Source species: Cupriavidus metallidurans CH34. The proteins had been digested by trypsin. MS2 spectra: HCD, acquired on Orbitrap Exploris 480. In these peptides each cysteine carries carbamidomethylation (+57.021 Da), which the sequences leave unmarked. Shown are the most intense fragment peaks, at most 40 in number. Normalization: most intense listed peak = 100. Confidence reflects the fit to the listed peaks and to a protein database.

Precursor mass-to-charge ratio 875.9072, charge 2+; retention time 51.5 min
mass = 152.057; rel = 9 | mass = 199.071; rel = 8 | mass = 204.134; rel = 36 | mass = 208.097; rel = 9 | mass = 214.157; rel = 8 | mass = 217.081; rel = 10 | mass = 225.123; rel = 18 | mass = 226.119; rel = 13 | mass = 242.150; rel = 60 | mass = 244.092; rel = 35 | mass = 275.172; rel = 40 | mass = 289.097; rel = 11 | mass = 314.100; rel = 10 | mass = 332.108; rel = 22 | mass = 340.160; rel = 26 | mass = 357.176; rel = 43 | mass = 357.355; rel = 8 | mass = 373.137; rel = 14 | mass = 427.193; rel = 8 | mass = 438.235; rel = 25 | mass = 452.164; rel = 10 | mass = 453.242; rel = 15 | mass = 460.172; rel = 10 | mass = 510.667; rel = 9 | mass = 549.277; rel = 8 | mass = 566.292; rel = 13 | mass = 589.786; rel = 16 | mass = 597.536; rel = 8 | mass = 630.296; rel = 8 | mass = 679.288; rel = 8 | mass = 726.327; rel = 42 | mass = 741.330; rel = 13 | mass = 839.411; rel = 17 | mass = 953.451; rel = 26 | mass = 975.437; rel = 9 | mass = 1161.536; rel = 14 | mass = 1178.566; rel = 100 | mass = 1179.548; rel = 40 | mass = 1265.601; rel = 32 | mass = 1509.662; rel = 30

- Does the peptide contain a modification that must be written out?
  Nope.

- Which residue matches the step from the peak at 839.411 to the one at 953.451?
  Measured gap 114.040 versus residue mass 114.043: a match to asparagine (N).

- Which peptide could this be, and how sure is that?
  - LQDESPQNLCQYAGK (99%)

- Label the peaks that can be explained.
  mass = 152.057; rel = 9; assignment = unassigned | mass = 199.071; rel = 8; assignment = internal-ES-18 | mass = 204.134; rel = 36; assignment = y2 | mass = 208.097; rel = 9; assignment = unassigned | mass = 214.157; rel = 8; assignment = a2 | mass = 217.081; rel = 10; assignment = internal-ES | mass = 225.123; rel = 18; assignment = b2-17 | mass = 226.119; rel = 13; assignment = internal-PQ | mass = 242.150; rel = 60; assignment = b2 | mass = 244.092; rel = 35; assignment = internal-QD | mass = 275.172; rel = 40; assignment = y3 | mass = 289.097; rel = 11; assignment = internal-CQ | mass = 314.100; rel = 10; assignment = internal-DES-18 | mass = 332.108; rel = 22; assignment = internal-DES | mass = 340.160; rel = 26; assignment = internal-PQN | mass = 357.176; rel = 43; assignment = b3 | mass = 357.355; rel = 8; assignment = unassigned | mass = 373.137; rel = 14; assignment = internal-QDE | mass = 427.193; rel = 8; assignment = internal-SPQN | mass = 438.235; rel = 25; assignment = y4 | mass = 452.164; rel = 10; assignment = unassigned | mass = 453.242; rel = 15; assignment = internal-PQNL | mass = 460.172; rel = 10; assignment = unassigned | mass = 510.667; rel = 9; assignment = unassigned | mass = 549.277; rel = 8; assignment = unassigned | mass = 566.292; rel = 13; assignment = y5 | mass = 589.786; rel = 16; assignment = y10^2 | mass = 597.536; rel = 8; assignment = unassigned | mass = 630.296; rel = 8; assignment = unassigned | mass = 679.288; rel = 8; assignment = unassigned | mass = 726.327; rel = 42; assignment = y6 | mass = 741.330; rel = 13; assignment = internal-PQNLCQ | mass = 839.411; rel = 17; assignment = y7 | mass = 953.451; rel = 26; assignment = y8 | mass = 975.437; rel = 9; assignment = unassigned | mass = 1161.536; rel = 14; assignment = y10-17 | mass = 1178.566; rel = 100; assignment = y10 | mass = 1179.548; rel = 40; assignment = unassigned | mass = 1265.601; rel = 32; assignment = y11 | mass = 1509.662; rel = 30; assignment = y13

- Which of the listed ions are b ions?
  b2 and b3.

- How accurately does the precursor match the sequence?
  +0.4 ppm, based on a calculated m/z of 875.9069.

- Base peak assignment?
  m/z 1178.566 is due to y10, that is, the last 10 residues (PQNLCQYAGK), charge 1+.